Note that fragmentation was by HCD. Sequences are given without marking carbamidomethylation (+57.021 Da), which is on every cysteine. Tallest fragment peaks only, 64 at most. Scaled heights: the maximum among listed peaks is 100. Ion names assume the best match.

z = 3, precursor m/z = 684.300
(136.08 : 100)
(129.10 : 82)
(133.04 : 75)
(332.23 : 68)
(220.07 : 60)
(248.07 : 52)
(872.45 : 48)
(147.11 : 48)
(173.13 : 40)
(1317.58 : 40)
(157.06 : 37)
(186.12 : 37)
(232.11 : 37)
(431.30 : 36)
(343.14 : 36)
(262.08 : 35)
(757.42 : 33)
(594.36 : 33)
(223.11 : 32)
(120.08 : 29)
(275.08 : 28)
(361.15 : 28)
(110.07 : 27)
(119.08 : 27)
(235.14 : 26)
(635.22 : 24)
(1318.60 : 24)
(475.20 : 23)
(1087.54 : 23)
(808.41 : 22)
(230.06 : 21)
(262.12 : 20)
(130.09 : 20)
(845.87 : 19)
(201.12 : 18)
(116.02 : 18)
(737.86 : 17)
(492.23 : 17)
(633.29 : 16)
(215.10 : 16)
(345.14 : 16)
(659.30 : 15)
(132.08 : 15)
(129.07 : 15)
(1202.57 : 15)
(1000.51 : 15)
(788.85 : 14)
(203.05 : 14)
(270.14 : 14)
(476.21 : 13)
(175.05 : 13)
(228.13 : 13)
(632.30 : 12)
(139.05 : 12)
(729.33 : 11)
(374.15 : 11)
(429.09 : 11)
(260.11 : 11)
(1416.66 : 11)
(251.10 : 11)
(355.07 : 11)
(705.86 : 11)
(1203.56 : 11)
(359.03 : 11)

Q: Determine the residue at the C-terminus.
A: It is lysine (K).

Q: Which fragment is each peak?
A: 129.10: y1-H2O | 130.09: y1-NH3 | 133.04: a1 | 136.08: Imm-Y | 147.11: y1 | 173.13: int(SL-CO) | 186.12: int(GK) | 201.12: int(SL) | 215.10: int(VD) | 220.07: a2 | 228.13: int(LN) | 230.06: b2-H2O | 232.11: int(CV-CO) | 248.07: b2 | 260.11: int(CV) | 275.08: int(NC) | 332.23: y3 | 343.14: b3-H2O | 361.15: b3 | 374.15: int(NCV) | 431.30: y4 | 475.20: b4 | 594.36: y5 | 635.22: b5 | 659.30: y11^2 | 757.42: y6 | 788.85: y13^2 | 845.87: y14^2 | 872.45: y7 | 1000.51: y8 | 1087.54: y9 | 1202.57: y10 | 1317.58: y11 | 1416.66: y12

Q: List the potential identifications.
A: CSLNCVDDSQDYYVGKK (0.99)

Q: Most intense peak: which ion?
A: That's Imm-Y at m/z 136.08, in other words the immonium ion of tyrosine.

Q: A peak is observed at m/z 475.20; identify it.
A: The annotation at m/z 475.20 is b4, which stands for the first 4 residues (CSLN), charge 1+.

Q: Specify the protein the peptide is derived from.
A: Prostate stem cell antigen (PSCA, O43653), residues 57 to 73.